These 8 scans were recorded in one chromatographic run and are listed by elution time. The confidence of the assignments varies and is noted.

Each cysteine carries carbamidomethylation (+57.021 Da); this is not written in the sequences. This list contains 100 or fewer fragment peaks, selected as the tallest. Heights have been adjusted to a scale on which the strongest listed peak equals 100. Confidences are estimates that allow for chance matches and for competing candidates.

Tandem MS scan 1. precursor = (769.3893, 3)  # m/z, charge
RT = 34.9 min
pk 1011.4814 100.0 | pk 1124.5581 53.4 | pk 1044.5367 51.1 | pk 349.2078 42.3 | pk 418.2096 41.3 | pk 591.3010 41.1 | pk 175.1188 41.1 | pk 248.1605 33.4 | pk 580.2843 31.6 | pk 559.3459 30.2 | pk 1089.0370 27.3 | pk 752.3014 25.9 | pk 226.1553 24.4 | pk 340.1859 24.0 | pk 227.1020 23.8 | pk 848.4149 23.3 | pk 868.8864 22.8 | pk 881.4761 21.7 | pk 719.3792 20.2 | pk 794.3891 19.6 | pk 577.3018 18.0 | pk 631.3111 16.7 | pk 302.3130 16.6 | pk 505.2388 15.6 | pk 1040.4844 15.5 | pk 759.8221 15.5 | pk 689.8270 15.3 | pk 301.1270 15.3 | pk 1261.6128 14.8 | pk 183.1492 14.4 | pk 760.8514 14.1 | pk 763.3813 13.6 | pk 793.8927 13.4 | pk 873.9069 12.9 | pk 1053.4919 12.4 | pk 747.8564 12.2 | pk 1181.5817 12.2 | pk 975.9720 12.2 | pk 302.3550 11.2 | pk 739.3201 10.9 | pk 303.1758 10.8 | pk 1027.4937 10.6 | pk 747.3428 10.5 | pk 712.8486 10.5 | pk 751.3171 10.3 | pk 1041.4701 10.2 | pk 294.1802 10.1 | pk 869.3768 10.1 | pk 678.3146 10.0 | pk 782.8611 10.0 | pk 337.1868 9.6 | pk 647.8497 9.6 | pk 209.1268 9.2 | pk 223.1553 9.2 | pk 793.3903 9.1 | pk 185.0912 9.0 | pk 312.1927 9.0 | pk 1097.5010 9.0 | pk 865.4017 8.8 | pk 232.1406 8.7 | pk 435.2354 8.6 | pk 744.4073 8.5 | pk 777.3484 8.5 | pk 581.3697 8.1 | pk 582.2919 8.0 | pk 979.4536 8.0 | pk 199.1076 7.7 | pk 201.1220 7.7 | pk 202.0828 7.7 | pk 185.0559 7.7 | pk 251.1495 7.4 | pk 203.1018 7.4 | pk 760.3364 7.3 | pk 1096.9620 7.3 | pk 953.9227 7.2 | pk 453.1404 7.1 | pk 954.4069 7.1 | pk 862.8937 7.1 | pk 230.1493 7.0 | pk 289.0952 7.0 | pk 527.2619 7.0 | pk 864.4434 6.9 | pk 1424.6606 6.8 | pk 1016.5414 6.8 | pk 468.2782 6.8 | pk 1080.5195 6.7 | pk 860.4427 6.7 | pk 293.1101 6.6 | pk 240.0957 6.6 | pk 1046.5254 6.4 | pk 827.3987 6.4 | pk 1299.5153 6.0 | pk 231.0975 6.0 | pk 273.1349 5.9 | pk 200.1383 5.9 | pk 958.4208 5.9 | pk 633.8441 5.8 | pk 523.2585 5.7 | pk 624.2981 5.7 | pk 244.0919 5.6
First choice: KPELINGEYHIYECPITTK as its M+1 isotope
Confidence: 99%
Fragment ions: [(185.0912, "int(TT-H2O)"), (199.1076, "int(PE-CO)"), (203.1018, "int(TT)"), (209.1268, "b2-NH3"), (223.1553, "int(HI-CO)"), (226.1553, "b2"), (227.1020, "int(PE)"), (230.1493, "y2-H2O"), (248.1605, "y2"), (251.1495, "int(HI)"), (273.1349, "int(YH-CO)"), (294.1802, "int(PIT-H2O)"), (301.1270, "int(YH)"), (312.1927, "int(PIT)"), (337.1868, "b3-H2O"), (340.1859, "int(PEL)"), (349.2078, "y3"), (453.1404, "int(YEC)"), (468.2782, "b4"), (559.3459, "y5"), (581.3697, "b5"), (582.2919, "b10-H2O²⁺"), (591.3010, "b10²⁺"), (631.3111, "y10²⁺"), (647.8497, "b11²⁺"), (712.8486, "y11²⁺"), (719.3792, "y6"), (763.3813, "precursor-NH3³⁺"), (793.8927, "b13²⁺"), (794.3891, "b13²⁺ M+1"), (848.4149, "y7"), (862.8937, "y14²⁺"), (864.4434, "b8-NH3"), (865.4017, "b14-NH3²⁺"), (873.9069, "b14²⁺"), (881.4761, "b8"), (975.9720, "y16²⁺"), (1011.4814, "y8"), (1016.5414, "a9"), (1027.4937, "b9-NH3"), (1044.5367, "b9"), (1080.5195, "y18-NH3²⁺"), (1089.0370, "y18²⁺"), (1124.5581, "y9"), (1181.5817, "b10"), (1261.6128, "y10"), (1424.6606, "y11")]

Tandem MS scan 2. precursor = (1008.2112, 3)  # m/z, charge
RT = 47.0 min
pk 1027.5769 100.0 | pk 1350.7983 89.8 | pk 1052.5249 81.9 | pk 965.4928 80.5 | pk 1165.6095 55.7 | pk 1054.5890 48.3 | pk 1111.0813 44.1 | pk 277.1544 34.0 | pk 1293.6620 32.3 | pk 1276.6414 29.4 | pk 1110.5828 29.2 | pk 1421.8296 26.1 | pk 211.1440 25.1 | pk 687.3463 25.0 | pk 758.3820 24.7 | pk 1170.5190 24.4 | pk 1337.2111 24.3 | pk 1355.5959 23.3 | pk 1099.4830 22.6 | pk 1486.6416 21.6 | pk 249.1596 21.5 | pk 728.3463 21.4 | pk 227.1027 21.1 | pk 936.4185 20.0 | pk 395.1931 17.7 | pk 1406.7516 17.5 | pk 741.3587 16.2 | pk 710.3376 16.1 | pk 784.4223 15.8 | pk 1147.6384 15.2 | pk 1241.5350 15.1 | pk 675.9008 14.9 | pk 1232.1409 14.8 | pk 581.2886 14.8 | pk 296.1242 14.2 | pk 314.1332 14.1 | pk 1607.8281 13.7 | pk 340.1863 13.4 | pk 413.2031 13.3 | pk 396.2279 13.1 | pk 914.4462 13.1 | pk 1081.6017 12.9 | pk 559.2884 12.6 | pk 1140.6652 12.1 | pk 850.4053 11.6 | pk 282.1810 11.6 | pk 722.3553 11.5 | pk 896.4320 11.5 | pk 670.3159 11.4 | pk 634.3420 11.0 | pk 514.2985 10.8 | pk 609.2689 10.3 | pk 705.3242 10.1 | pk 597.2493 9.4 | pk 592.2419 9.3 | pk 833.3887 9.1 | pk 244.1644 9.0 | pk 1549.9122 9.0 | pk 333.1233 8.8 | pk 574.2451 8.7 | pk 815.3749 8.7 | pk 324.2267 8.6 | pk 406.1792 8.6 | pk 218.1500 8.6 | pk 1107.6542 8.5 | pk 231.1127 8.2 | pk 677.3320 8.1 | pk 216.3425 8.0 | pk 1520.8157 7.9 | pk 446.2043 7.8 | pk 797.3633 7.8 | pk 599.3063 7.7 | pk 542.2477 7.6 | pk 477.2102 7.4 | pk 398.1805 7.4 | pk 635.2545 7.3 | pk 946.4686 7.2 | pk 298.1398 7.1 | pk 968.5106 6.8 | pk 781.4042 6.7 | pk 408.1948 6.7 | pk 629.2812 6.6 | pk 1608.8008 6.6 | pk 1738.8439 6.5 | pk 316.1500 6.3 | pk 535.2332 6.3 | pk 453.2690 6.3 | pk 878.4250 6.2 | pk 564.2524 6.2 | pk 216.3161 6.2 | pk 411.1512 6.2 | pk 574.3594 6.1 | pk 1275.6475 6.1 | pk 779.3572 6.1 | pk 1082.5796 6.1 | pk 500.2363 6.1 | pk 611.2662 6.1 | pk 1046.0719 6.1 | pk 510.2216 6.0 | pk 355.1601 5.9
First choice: LSDPESVSVPALNYQAPLIPEQVTTKPK as its M+1 isotope
Confidence: 99%
Fragment ions: [(244.1644, "y2"), (282.1810, "int(PAL)"), (296.1242, "int(PES-H2O)"), (298.1398, "b3-H2O"), (314.1332, "int(PES)"), (316.1500, "b3"), (324.2267, "int(PLI)"), (340.1863, "int(IPE)"), (355.1601, "int(PEQ)"), (395.1931, "b4-H2O"), (413.2031, "b4"), (453.2690, "int(LIPE)"), (477.2102, "int(NYQA)"), (500.2363, "int(PESVS)"), (514.2985, "y9²⁺"), (542.2477, "b5"), (559.2884, "int(PALNY)"), (574.3594, "y5"), (599.3063, "int(PESVSV)"), (611.2662, "b6-H2O"), (629.2812, "b6"), (675.9008, "y12²⁺"), (687.3463, "int(PALNYQ)"), (710.3376, "b7-H2O"), (728.3463, "b7"), (797.3633, "b8-H2O"), (815.3749, "b8"), (896.4320, "b9-H2O"), (914.4462, "b9"), (1027.5769, "y9"), (1046.0719, "y19-NH3²⁺"), (1054.5890, "y19²⁺"), (1140.6652, "y10"), (1147.6384, "y21²⁺"), (1350.7983, "y12"), (1421.8296, "y13"), (1549.9122, "y14")]

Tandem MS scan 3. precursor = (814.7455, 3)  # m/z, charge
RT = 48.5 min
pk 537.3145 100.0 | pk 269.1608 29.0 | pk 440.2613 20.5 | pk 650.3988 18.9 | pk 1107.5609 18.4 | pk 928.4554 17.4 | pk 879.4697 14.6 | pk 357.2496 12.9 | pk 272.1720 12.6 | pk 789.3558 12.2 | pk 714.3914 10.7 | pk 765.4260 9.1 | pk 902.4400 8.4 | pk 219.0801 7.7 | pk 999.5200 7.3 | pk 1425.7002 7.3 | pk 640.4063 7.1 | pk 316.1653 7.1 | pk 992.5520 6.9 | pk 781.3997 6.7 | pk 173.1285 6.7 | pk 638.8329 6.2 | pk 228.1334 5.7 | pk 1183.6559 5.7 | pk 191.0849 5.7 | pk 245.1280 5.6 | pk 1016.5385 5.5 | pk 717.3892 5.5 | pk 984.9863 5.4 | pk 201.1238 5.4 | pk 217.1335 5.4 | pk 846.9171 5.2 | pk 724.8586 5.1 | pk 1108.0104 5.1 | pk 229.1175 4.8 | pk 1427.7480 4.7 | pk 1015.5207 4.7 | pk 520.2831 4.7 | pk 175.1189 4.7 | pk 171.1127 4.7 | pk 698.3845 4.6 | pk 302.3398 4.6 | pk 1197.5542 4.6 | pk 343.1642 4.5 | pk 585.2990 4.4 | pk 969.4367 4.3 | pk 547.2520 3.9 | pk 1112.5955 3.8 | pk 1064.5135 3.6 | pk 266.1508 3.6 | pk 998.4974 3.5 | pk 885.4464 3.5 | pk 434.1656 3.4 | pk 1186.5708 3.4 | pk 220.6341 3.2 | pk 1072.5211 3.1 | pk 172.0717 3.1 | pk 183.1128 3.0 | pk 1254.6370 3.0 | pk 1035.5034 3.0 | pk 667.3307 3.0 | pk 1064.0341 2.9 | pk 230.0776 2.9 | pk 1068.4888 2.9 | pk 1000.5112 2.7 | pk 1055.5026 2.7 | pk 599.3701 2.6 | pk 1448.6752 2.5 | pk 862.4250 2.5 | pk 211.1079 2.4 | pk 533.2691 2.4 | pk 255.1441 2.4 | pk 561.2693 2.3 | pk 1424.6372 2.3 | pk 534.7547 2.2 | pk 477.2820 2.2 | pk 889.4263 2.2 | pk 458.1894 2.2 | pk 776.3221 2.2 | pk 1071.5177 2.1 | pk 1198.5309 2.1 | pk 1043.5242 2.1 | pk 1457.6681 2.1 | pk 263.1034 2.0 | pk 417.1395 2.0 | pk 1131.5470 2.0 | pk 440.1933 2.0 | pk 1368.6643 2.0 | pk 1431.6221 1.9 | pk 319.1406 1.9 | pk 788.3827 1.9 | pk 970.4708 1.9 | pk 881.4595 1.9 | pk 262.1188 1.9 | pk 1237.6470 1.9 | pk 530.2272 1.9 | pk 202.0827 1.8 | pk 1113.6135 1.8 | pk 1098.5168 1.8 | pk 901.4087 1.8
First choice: SMVKDNNLLGNFDLNDIPPAPR as its M+2 isotope
Confidence: 99%
Fragment ions: [(171.1127, "int(LG)"), (172.0717, "int(GN)"), (175.1189, "y1"), (191.0849, "a2"), (201.1238, "int(DL-CO)"), (202.0827, "int(DN-CO)"), (219.0801, "b2"), (220.6341, "y4²⁺"), (228.1334, "int(NL)"), (229.1175, "int(DL)"), (230.0776, "int(DN)"), (255.1441, "y2-NH3"), (262.1188, "int(NF)"), (263.1034, "int(FD)"), (266.1508, "int(PPA)"), (269.1608, "y5²⁺"), (272.1720, "y2"), (319.1406, "int(GNF)"), (434.1656, "int(GNFD)"), (440.2613, "y4"), (458.1894, "int(DLND)"), (520.2831, "y5-NH3"), (537.3145, "y5"), (561.2693, "b5"), (650.3988, "y6"), (667.3307, "b12²⁺"), (765.4260, "y7"), (789.3558, "b7"), (879.4697, "y8"), (902.4400, "b8"), (992.5520, "y9"), (998.4974, "b9-NH3"), (1015.5207, "b9"), (1254.6370, "y11"), (1425.7002, "y13"), (1448.6752, "b13")]

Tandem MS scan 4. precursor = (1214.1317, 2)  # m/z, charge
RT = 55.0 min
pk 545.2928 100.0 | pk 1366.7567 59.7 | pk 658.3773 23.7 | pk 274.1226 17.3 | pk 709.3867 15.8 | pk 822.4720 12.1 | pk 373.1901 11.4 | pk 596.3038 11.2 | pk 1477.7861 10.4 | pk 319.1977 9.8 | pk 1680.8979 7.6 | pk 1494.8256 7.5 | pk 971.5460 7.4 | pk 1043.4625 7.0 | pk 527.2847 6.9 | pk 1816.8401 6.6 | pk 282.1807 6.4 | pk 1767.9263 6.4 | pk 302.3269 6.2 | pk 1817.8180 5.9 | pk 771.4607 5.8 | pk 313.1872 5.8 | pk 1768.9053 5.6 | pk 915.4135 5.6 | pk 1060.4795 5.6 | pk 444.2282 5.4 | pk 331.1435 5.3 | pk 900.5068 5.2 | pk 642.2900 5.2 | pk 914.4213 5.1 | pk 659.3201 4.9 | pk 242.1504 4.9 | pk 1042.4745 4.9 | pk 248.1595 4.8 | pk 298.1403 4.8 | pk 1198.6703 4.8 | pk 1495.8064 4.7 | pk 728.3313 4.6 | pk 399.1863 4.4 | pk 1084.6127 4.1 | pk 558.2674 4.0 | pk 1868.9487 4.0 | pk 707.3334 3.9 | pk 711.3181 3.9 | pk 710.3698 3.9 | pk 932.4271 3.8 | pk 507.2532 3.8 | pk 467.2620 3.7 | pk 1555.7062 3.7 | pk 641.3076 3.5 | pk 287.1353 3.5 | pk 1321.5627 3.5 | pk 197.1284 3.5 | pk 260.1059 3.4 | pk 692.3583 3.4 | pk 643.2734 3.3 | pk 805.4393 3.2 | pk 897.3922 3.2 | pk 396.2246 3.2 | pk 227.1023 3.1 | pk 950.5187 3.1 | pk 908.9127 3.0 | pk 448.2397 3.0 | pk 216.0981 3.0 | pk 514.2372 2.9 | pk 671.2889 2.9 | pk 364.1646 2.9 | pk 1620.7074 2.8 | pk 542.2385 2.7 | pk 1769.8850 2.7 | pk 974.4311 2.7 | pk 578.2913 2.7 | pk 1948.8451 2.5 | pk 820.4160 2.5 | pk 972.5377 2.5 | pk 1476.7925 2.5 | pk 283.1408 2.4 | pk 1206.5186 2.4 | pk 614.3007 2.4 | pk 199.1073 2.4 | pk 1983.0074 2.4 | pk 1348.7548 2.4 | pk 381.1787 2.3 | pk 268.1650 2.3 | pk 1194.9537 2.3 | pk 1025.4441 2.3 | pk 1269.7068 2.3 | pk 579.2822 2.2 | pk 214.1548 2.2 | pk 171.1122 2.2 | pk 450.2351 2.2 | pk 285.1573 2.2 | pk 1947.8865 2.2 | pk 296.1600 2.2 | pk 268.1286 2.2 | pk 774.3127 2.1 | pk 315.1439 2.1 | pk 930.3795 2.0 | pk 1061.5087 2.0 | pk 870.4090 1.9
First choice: LCVANTSWQPANLAEIIPEATK as its M+1 isotope
Confidence: 99%
Fragment ions: [(171.1122, "int(VA)"), (199.1073, "int(PE-CO)"), (216.0981, "int(NT)"), (227.1023, "int(PE)"), (248.1595, "y2"), (260.1059, "int(CV)"), (274.1226, "b2"), (283.1408, "int(PAN)"), (285.1573, "int(VAN)"), (287.1353, "int(ANT)"), (298.1403, "int(PEA)"), (315.1439, "int(WQ)"), (319.1977, "y3"), (331.1435, "int(CVA)"), (373.1901, "b3"), (396.2246, "int(PANL)"), (399.1863, "int(PEAT)"), (444.2282, "b4"), (448.2397, "y4"), (467.2620, "int(PANLA)"), (527.2847, "y5-H2O"), (545.2928, "y5"), (558.2674, "b5"), (596.3038, "int(PANLAE)"), (641.3076, "b6-H2O"), (642.2900, "b6-NH3"), (658.3773, "y6"), (659.3201, "b6"), (728.3313, "b7-H2O"), (771.4607, "y7"), (900.5068, "y8"), (914.4213, "b8-H2O"), (915.4135, "b8-NH3"), (932.4271, "b8"), (971.5460, "y9"), (1042.4745, "b9-H2O"), (1043.4625, "b9-NH3"), (1060.4795, "b9"), (1084.6127, "y10"), (1198.6703, "y11"), (1269.7068, "y12"), (1348.7548, "y13-H2O"), (1366.7567, "y13"), (1476.7925, "y14-H2O"), (1477.7861, "y14-NH3"), (1494.8256, "y14"), (1680.8979, "y15"), (1767.9263, "y16"), (1868.9487, "y17"), (1983.0074, "y18")]

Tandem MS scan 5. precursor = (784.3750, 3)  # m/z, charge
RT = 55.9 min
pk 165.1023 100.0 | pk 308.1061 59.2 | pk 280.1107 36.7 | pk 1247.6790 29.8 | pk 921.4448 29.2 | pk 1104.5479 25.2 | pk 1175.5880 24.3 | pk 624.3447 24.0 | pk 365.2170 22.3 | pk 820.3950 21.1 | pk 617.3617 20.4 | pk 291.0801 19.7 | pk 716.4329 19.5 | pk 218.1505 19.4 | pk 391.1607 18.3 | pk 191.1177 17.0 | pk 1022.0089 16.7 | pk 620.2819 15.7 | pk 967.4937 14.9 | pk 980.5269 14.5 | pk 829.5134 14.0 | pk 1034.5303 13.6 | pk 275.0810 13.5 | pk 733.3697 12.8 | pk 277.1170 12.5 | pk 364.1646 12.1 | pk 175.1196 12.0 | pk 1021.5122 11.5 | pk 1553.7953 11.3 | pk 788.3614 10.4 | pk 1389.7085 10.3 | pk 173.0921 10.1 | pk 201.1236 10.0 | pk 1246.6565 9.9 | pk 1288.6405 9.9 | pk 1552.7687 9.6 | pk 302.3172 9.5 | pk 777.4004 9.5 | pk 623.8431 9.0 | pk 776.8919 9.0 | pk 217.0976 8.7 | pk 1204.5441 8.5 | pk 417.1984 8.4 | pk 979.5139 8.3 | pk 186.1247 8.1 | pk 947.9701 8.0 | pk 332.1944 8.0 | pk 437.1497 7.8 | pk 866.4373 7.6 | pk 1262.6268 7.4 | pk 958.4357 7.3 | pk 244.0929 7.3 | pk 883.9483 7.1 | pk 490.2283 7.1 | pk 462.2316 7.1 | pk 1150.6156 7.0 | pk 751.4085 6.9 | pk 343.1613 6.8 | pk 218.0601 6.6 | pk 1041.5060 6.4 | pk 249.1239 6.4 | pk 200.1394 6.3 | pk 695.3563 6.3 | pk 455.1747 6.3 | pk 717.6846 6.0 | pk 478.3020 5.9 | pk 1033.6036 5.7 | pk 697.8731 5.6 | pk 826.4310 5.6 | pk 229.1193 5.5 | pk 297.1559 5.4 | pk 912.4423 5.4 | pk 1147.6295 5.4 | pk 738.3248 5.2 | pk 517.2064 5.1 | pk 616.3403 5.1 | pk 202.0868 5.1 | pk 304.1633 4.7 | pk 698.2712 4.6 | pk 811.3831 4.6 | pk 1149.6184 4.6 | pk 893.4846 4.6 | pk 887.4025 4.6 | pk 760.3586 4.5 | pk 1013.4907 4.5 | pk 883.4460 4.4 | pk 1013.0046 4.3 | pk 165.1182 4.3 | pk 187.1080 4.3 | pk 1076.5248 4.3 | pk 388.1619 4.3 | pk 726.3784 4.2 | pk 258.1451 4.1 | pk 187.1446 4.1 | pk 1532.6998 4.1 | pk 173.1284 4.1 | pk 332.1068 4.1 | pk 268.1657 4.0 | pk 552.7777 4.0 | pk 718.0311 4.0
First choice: FCFENVYTLAHTDCLLFAK as its M+2 isotope
Confidence: 99%
Fragment ions: [(200.1394, "y2-H2O"), (201.1236, "y2-NH3"), (218.1505, "y2"), (280.1107, "a2"), (308.1061, "b2"), (332.1944, "int(LFA)"), (343.1613, "int(ENV)"), (365.2170, "y3"), (391.1607, "int(FEN)"), (437.1497, "int(CFE)"), (455.1747, "b3"), (478.3020, "y4"), (490.2283, "int(FENV)"), (552.7777, "y9²⁺"), (695.3563, "y12²⁺"), (698.2712, "b5"), (751.4085, "y6"), (776.8919, "y13²⁺"), (777.4004, "y13²⁺ M+1"), (826.4310, "y14²⁺"), (866.4373, "y7"), (883.4460, "y15²⁺"), (883.9483, "y15²⁺ M+1"), (947.9701, "y16²⁺"), (967.4937, "y8"), (1013.0046, "y17-NH3²⁺"), (1021.5122, "y17²⁺"), (1022.0089, "y17²⁺ M+1"), (1104.5479, "y9"), (1175.5880, "y10"), (1389.7085, "y12"), (1552.7687, "y13")]

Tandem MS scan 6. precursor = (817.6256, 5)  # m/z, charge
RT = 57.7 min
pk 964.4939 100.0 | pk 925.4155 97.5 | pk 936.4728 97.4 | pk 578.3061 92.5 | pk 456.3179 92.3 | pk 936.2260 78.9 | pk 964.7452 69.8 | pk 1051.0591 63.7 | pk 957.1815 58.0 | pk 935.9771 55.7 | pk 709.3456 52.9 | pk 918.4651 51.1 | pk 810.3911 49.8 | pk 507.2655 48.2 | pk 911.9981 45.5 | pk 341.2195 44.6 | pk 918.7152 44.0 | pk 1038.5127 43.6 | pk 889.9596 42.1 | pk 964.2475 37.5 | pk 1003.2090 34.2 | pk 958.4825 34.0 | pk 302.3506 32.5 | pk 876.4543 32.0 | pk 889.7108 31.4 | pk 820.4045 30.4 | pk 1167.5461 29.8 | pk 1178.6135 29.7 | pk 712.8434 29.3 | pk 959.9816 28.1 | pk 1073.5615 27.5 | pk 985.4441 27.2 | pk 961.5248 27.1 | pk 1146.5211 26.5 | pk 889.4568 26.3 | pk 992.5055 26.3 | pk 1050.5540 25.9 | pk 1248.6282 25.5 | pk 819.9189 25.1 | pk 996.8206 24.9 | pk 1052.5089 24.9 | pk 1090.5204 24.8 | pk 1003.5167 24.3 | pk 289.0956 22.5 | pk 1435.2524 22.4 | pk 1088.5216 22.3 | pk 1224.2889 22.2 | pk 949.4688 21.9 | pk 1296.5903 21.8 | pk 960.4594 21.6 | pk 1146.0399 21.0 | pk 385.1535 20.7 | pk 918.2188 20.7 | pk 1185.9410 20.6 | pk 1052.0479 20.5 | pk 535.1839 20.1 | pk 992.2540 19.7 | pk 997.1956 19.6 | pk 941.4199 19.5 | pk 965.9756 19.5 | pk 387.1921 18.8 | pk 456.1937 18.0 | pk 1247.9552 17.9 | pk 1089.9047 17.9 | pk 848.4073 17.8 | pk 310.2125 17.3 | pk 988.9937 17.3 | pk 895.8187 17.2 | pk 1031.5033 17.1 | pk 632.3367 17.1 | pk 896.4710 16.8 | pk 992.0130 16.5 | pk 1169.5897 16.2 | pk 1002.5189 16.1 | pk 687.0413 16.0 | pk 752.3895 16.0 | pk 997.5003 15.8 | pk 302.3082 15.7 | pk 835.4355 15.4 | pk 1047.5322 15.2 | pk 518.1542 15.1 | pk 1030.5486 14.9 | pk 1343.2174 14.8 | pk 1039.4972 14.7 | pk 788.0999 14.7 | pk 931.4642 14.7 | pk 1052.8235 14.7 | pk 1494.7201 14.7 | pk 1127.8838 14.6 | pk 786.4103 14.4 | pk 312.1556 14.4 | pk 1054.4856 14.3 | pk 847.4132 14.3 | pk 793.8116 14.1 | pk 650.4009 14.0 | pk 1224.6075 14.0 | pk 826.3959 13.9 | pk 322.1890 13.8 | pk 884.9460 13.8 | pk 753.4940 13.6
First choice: VQIADGCAFIHPSPLDTISHVALDEERELNPSIPVLK as its M+3 isotope
Confidence: 80%
Could also be: VQ(+0.98)IADGCAFIHPSPLDTISHVALDEERELNPSIPVLK as its M+2 isotope (5%); other (15%)
Fragment ions for the first candidate: [(341.2195, "b3"), (456.3179, "y4"), (687.0413, "y18³⁺"), (753.4940, "y7"), (895.8187, "y24³⁺"), (911.9981, "y16²⁺"), (957.1815, "y26³⁺"), (959.9816, "b18-NH3²⁺"), (961.5248, "y17²⁺"), (1073.5615, "y19²⁺"), (1343.2174, "y24²⁺"), (1435.2524, "y26²⁺")]

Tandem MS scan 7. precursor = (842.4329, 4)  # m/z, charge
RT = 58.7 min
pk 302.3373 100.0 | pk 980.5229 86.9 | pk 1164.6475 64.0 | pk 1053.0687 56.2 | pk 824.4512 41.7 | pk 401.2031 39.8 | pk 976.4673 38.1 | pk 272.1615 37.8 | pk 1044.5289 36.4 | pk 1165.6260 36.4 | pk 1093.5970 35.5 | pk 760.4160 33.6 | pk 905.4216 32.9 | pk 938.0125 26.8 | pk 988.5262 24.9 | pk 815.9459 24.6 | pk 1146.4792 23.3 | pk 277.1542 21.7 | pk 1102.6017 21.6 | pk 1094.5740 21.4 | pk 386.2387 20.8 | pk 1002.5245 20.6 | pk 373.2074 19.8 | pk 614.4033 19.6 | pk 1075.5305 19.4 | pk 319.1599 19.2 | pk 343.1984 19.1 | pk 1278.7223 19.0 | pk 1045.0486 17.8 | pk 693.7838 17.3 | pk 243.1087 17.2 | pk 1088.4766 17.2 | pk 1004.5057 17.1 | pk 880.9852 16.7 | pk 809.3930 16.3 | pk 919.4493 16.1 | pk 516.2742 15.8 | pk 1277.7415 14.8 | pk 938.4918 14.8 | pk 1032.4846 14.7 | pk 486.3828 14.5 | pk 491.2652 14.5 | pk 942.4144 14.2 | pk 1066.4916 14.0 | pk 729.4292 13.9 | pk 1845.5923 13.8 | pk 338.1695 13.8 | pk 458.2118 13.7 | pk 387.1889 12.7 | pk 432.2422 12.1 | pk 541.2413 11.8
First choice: SLAEMGETLNNVETNLQNQIAIHNDAIAALR as its M+3 isotope
Confidence: 65%
Could also be: SLAEMGDTLNNIETNLQNQIAIHNDAIAALR as its M+3 isotope (30%)
Fragment ions for the first candidate: [(243.1087, "int(QN)"), (272.1615, "b3"), (373.2074, "a4"), (401.2031, "b4"), (614.4033, "y6"), (729.4292, "y7"), (760.4160, "y14²⁺"), (815.9459, "y15-NH3²⁺"), (824.4512, "y15²⁺"), (880.9852, "y16²⁺"), (938.0125, "y17²⁺"), (980.5229, "y9"), (988.5262, "y18²⁺"), (1044.5289, "y19-NH3²⁺"), (1053.0687, "y19²⁺"), (1093.5970, "y10"), (1102.6017, "y20²⁺"), (1164.6475, "y11"), (1277.7415, "y12")]

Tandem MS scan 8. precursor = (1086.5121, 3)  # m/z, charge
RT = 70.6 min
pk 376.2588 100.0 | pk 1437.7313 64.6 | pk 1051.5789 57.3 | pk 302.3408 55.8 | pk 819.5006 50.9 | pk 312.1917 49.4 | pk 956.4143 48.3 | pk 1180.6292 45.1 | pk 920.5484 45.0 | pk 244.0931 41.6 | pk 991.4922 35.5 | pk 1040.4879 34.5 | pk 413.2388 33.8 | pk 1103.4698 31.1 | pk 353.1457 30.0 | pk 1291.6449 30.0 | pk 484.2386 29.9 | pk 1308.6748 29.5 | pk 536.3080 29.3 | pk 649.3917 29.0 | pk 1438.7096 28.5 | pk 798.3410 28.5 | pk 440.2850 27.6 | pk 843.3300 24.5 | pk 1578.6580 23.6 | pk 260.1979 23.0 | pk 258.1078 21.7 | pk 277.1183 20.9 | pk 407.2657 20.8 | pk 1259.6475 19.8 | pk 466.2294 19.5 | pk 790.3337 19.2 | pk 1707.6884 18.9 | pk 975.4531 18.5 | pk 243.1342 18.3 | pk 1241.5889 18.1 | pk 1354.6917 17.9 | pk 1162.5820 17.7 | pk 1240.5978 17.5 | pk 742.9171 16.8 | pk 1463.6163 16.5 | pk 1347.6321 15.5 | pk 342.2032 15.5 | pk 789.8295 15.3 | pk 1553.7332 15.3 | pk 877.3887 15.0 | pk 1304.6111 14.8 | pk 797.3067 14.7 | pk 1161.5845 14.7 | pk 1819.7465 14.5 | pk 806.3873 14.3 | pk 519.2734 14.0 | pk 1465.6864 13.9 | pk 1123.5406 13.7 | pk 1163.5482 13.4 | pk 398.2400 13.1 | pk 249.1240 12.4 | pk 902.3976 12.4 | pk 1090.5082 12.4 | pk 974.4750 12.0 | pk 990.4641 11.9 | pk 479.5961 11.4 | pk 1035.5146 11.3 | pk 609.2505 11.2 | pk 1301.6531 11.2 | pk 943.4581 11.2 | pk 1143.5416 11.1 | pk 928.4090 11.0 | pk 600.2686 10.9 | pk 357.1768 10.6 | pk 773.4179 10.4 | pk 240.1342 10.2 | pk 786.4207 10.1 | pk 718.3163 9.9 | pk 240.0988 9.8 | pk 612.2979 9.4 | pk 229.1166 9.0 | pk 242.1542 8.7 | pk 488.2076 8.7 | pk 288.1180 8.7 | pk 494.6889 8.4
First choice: FEQDDAHIFCTVDQIEQEMTGLIEFIK as its M+1 isotope
Confidence: 98%
Fragment ions: [(249.1240, "a2"), (260.1979, "y2"), (277.1183, "b2"), (357.1768, "int(DQI)"), (407.2657, "y3"), (413.2388, "int(GLIE)"), (519.2734, "y4-NH3"), (536.3080, "y4"), (649.3917, "y5"), (789.8295, "b13²⁺"), (790.3337, "b13²⁺ M+1"), (819.5006, "y7"), (843.3300, "b7"), (920.5484, "y8"), (956.4143, "b8"), (1051.5789, "y9"), (1103.4698, "b9"), (1180.6292, "y10"), (1291.6449, "y11-NH3"), (1308.6748, "y11"), (1437.7313, "y12"), (1463.6163, "b12"), (1578.6580, "b13")]

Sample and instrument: This one is from Giardia duodenalis assemblage B. The study tests how stable transfection with a plasmid expressing a foreign gene (E. coli glucuronidase A, GusA, with a puromycin resistance marker) changes the whole proteome of Giardia lamblia WBC6 trophozoites. Untransfected and GusA-transfected trophozoites were compared by label-free shotgun proteomics with three biological replicates each and three repeat injections. The sample: strain: WBC6; material: trophozoites; genotype: wild type (untransfected); medium: modified TYI-S-33. For digestion, trypsin was used. Acquisition: HCD on Q Exactive HF.